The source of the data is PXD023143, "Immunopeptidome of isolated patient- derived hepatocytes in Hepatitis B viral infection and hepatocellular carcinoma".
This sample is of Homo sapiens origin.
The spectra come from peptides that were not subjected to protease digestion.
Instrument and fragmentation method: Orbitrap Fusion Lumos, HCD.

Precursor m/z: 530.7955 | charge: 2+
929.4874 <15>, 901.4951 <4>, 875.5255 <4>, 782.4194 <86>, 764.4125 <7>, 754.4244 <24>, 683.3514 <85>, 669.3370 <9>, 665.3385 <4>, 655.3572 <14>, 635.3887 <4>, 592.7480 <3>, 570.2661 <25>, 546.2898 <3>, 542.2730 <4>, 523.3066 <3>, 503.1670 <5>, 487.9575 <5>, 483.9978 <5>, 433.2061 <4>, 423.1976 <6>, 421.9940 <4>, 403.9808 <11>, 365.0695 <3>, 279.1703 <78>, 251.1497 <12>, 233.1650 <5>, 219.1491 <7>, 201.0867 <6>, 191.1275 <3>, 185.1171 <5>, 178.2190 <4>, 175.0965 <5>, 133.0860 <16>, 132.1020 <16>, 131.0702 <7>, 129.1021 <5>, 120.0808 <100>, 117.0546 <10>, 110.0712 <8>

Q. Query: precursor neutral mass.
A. 1059.576 Da, the result of (m/z minus 1.00728) times 2.

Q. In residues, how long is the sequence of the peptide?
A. It has 9 residues.

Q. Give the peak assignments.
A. 132.1020: y(1) +L | 279.1703: y(2) +F | 251.1497: b(2) +HL | 423.1976: b(4) +GD | 570.2661: b(5) +F | 683.3514: b(6) +L | 782.4194: b(7) +V | 929.4874: b(8) +F | 665.3385: b(6)-H2O | 764.4125: b(7)-H2O | 542.2730: a(5) | 655.3572: a(6) | 754.4244: a(7) | 901.4951: a(8) | 433.2061: LGDF internal | 110.0712: imm. H | 120.0808: imm. F

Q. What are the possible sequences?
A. HLGDFLVFL
Estimated confidence: 99%

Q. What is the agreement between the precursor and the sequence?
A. m/z (calc) = 530.7949; error = +1.1 ppm.

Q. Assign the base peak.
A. Peak m/z 120.0808 -> imm. F: the immonium ion of phenylalanine.

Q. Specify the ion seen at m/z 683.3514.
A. The ion b(6) accounts for m/z 683.3514: the first 6 residues (HLGDFL), charge 1+.